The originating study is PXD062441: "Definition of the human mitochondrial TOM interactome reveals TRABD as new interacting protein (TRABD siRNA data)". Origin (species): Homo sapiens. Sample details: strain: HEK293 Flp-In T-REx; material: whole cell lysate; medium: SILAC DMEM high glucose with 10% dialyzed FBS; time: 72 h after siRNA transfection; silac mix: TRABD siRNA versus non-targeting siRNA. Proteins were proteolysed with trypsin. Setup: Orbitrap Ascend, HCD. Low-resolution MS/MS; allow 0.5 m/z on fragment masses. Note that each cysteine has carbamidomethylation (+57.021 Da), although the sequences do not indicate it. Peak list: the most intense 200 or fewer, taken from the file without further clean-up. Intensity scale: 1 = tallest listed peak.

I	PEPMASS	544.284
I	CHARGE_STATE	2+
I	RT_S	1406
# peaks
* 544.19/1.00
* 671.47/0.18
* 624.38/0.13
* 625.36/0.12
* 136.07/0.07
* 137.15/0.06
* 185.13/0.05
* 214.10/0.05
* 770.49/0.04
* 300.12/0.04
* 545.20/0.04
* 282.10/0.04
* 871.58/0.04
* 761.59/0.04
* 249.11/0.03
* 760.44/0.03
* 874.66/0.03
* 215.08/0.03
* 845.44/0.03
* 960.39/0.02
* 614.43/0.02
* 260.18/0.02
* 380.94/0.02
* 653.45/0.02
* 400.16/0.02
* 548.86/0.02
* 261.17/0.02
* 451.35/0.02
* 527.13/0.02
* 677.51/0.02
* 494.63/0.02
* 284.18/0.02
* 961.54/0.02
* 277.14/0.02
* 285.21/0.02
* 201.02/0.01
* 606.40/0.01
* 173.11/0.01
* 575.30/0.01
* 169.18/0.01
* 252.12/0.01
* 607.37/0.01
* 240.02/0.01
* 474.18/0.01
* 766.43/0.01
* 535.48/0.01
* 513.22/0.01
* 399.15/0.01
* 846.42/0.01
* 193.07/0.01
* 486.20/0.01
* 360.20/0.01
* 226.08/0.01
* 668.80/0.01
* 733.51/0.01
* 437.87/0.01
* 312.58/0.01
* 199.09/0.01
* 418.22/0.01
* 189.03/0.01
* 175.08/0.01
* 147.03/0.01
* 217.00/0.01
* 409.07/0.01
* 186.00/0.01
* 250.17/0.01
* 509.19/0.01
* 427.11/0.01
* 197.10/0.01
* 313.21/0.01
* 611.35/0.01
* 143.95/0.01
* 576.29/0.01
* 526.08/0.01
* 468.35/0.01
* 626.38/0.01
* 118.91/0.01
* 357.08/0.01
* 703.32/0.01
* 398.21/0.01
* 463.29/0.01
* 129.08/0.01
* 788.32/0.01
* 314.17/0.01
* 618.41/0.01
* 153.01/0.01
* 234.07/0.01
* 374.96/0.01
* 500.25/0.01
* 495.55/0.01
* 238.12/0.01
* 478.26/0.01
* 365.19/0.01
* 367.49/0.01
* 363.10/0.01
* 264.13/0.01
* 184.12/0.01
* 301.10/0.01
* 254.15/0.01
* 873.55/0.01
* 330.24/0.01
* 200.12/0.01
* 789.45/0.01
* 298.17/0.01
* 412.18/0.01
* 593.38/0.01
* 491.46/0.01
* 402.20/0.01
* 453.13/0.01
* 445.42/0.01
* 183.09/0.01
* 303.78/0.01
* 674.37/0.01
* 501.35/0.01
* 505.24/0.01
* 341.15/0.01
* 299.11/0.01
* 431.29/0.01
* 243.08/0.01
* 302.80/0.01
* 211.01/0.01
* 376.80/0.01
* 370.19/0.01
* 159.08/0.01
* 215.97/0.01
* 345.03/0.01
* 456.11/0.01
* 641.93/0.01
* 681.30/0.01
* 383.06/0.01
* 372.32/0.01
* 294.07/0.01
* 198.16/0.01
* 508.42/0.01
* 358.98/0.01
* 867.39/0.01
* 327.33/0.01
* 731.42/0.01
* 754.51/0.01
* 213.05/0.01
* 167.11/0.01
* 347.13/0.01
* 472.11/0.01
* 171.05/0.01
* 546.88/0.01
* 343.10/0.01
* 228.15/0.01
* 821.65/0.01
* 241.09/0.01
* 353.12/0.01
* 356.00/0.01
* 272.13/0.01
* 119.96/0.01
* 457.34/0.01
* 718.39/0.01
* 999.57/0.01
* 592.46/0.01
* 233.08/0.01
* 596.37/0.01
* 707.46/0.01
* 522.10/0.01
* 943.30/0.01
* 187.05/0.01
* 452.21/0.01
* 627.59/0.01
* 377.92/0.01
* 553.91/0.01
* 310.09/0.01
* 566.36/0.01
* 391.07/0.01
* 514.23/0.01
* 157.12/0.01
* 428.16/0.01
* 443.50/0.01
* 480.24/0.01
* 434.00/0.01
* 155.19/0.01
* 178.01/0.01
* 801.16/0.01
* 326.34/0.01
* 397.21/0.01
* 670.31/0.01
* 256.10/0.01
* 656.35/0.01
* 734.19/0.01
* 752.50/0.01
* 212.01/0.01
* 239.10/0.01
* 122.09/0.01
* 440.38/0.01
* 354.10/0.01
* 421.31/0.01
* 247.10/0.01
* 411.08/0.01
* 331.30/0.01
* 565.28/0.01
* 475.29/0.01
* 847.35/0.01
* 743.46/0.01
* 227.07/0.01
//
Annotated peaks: y1 185.13, b2-H2O 199.09, b3-H2O 300.12, y2 313.21, y3 400.16, b6 575.30, y5 614.43, y6-H2O 653.45, y6 671.47, y7 770.49, y8 871.58
Candidates, best first:
- DTTVGTLSQR[+10.0083] (0.99)
Formula: C37[13C]6H76N10[15N]4O18; Bond coverage: 8 of 9; Protein: 26S proteasome non-ATPase regulatory subunit 7 (PSMD7, P51665); Protein's organism: Homo sapiens; Precursor neutral mass: 1086.553 Da; Order not fixed by the main ion series: D1-T2